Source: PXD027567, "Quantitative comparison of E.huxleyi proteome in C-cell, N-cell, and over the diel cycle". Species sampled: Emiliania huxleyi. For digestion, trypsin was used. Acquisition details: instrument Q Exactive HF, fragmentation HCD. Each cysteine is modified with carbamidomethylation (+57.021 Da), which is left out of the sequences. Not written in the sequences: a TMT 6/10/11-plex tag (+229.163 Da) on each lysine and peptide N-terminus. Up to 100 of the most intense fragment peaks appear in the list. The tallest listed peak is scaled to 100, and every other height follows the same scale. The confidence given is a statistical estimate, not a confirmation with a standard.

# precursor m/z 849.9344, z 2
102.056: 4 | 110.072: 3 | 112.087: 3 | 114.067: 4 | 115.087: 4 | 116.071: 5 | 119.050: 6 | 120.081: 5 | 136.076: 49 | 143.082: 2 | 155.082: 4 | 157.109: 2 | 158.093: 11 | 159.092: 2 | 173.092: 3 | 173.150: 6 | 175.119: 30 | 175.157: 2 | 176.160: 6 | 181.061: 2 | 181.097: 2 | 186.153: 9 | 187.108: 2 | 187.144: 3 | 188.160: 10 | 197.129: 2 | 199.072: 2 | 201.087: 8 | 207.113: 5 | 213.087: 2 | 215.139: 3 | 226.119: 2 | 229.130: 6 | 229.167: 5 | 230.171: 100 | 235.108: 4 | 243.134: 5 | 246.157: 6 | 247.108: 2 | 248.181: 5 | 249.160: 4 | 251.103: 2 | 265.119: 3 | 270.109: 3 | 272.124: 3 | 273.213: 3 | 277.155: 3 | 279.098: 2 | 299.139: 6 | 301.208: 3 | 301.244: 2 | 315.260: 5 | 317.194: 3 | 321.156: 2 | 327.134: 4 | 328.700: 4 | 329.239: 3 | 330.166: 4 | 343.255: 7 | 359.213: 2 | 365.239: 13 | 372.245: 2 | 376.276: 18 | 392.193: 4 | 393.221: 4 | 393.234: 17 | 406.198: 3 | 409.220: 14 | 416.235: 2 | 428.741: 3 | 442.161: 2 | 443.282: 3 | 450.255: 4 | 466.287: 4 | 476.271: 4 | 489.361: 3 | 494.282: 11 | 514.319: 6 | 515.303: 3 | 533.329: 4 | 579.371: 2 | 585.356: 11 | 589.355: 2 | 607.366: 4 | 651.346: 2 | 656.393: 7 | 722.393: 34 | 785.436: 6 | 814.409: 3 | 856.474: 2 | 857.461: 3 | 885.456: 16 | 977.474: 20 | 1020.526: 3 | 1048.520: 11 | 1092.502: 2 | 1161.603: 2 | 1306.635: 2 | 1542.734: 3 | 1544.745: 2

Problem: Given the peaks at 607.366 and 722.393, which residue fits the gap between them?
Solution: With a residue mass of 115.027, aspartate (D) matches the gap of 115.027.

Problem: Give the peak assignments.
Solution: 175.12: y1, 246.16: y2, 409.22: y3, 651.35: y5, 814.41: y6, 977.47: y7, 1092.50: y8, 1306.64: y10, 393.23: b1, 494.28: b2, 607.37: b3, 722.39: b4, 885.46: b5, 1048.52: b6, 1161.60: b7, 157.11: y1-H2O, 158.09: y1-NH3, 229.13: y2-NH3, 392.19: y3-NH3, 476.27: b2-H2O, 589.36: b3-H2O, 365.24: a1, 466.29: a2, 579.37: a3, 857.46: a5, 1020.53: a6, 187.14: TL-CO internal, 197.13: TL-H2O internal, 207.11: YA-CO internal, 215.14: TL internal, 235.11: YA internal, 243.13: LE internal, 249.16: YL-CO internal, 251.10: DY-CO internal, 277.16: YL internal, 279.10: DY internal, 299.14: YY-CO internal, 327.13: YY internal, 330.17: TLD internal, 406.20: YLE internal, 442.16: DYY internal, 102.06: imm(E), 112.09: imm(R-NH3), 136.08: imm(Y), 230.17: intact tag

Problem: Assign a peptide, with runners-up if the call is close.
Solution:
1) YTLDYYLEYAR | 0.99

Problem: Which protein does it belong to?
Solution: pyruvate carboxylase (EHUX00137_LOCUS17370, A0A7S3SBE0), residues 809 to 819 (other genes whose proteins hold it: 2).